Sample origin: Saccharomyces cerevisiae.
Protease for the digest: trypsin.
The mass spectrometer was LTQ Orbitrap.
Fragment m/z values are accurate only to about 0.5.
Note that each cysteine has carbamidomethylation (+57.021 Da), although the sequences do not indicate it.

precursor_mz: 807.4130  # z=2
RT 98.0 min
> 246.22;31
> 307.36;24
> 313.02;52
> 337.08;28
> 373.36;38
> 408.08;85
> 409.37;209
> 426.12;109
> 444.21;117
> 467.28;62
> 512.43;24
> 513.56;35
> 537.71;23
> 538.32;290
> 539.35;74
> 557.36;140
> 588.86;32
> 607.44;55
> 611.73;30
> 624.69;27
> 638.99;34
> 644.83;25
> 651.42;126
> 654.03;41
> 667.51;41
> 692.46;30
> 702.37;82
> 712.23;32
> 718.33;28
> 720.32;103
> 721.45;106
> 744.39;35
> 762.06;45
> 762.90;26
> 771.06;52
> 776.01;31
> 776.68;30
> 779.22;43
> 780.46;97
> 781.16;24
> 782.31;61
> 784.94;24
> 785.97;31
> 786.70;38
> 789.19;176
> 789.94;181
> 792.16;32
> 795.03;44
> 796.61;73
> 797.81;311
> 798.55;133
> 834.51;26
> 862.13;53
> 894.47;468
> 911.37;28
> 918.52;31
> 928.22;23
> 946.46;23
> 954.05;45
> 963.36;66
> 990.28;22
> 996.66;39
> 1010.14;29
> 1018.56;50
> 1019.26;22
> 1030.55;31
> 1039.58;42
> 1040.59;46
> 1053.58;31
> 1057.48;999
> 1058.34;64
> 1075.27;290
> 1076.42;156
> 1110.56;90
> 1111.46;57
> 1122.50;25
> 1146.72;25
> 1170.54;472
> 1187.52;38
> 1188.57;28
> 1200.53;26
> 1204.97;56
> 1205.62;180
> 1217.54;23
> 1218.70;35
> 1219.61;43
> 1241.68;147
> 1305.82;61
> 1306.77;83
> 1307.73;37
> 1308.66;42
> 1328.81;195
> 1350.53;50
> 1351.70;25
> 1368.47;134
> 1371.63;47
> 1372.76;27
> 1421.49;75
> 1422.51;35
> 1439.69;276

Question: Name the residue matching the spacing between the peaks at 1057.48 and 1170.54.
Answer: They sit 113.06 apart, and that matches leucine or isoleucine (L/I) (residue mass 113.08).

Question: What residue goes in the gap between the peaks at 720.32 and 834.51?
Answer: Gap: 114.19 | Match: asparagine (N) | Residue mass: 114.04

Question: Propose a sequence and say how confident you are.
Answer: TAISAIYNELEYAR (99%)

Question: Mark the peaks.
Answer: y2 at 246.22; y3 at 409.37; y4 at 538.32; y5 at 651.42; y6 at 780.46; y7 at 894.47; y8 at 1057.48; y9 at 1170.54; y10 at 1241.68; y11 at 1328.81; y12^2+ at 721.45; b4 at 373.36; b5 at 444.21; b6 at 557.36; b7 at 720.32; b8 at 834.51; b11 at 1205.62; b13 at 1439.69; y8-H2O at 1039.58; b5-H2O at 426.12; b7-H2O at 702.37; b9-NH3 at 946.46; b11-H2O at 1187.52; a7 at 692.46; p-H2O^2+ at 798.55; y8 M+1 at 1058.34

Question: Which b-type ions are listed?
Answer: b4, b5, b6, b7, b8, b11 and b13.

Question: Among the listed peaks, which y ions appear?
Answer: y2, y3, y4, y5, y6, y7, y8, y9, y10, y11 and y12.